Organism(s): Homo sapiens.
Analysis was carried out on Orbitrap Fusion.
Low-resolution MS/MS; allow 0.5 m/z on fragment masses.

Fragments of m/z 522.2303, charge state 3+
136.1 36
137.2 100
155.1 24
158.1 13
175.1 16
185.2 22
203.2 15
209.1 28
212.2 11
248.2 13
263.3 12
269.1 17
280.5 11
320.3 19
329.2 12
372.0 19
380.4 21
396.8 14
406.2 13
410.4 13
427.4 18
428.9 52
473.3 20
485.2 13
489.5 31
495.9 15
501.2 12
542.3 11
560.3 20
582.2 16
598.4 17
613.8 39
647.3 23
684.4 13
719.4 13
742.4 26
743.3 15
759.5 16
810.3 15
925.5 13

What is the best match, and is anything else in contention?
1. HAS[+79.9663]QK[+8.0142]DYSSGFGGK[+8.0142]	0.99

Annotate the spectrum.
136.1 [immonium Y], 137.2 [y1-H2O], 155.1 [y1], 209.1 [b2], 212.2 [y2], 269.1 [y3], 329.2 [b6-H3PO4 2+], 473.3 [y5], 489.5 [precursor-H3PO4 3+], 542.3 [b5-H3PO4 or y6-H2O], 560.3 [y6], 647.3 [y7], 810.3 [y8], 925.5 [y9]

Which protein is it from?
Src substrate cortactin (CTTN, Q14247), residues 148 to 161.

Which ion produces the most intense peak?
The peak at m/z 137.2 is y1-H2O: the last residue (K), charge 1+ after loss of water.